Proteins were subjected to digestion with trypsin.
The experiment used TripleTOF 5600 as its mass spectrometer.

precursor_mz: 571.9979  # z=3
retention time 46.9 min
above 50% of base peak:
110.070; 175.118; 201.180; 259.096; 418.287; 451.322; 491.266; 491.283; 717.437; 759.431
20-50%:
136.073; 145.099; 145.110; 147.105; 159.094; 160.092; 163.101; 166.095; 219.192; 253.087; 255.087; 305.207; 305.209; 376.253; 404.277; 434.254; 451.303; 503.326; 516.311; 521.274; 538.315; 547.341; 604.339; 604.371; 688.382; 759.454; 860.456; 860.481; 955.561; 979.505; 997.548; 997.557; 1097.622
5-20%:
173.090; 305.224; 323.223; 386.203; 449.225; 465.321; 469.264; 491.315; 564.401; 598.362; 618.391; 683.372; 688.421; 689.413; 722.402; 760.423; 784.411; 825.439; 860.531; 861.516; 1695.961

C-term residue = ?
R (arginine).

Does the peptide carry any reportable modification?
Yes, the peptide is modified: an iTRAQ 8-plex tag on the N-terminus.

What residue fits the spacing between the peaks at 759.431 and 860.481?
The match is threonine (T): gap 101.050, residue mass 101.048.

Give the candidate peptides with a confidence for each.
[iTRAQ8plex]-ADLIHTAATILDR (confidence 99%)

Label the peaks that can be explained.
mz,ion
175.12,y(1)
516.31,y(4)
759.43,y(7)
860.48,y(8)
997.55,y(9)
376.25,b(1)
491.28,b(2)
604.37,b(3)
717.44,b(4)
955.56,b(6)
1097.62,b(8)
386.20,y(3)-NH3
110.07,immonium H
305.21,cleaved tag